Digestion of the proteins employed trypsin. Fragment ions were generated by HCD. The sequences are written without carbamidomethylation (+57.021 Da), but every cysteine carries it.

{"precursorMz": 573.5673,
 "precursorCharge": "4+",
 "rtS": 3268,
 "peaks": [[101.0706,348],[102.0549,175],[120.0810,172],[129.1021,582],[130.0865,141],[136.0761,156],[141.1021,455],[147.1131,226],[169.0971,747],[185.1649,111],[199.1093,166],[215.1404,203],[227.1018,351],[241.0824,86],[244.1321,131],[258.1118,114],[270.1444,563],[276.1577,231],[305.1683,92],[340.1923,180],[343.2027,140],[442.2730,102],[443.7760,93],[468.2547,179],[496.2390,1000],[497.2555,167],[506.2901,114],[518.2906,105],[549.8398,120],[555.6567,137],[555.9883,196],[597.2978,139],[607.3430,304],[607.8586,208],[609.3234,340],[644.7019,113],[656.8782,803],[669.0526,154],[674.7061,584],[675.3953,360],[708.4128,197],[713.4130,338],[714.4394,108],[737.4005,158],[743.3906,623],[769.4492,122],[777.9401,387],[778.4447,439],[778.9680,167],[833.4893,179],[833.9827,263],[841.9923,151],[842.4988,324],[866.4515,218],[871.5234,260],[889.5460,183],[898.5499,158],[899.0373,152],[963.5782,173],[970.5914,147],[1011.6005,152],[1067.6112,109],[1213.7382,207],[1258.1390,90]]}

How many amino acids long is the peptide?
Length: 20 residues.

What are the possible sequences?
PATPEIQEIVDKVKPQLEEK 99%

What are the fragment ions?
147.1131: y1 +K
276.1577: y2 +E
743.3906: y6
607.3430: y10(2+)
656.8782: y11(2+) +V
713.4130: y12(2+) +I
777.9401: y13(2+) +E
674.7061: y17(3+)
169.0971: b2 +PA
270.1444: b3 +T
496.2390: b5 +PE
609.3234: b6 +I
129.1021: y1-18
130.0865: y1-17
141.1021: a2
199.1093: int(TP)
227.1018: int(PE)
101.0706: immonium Q
102.0549: immonium E
778.4447: y13(2+) iso1

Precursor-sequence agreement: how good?
From the calculated m/z, 573.5678, an error of -0.8 ppm follows.

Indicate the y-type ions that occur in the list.
y1, y2, y6, y10, y11, y12, y13 and y17.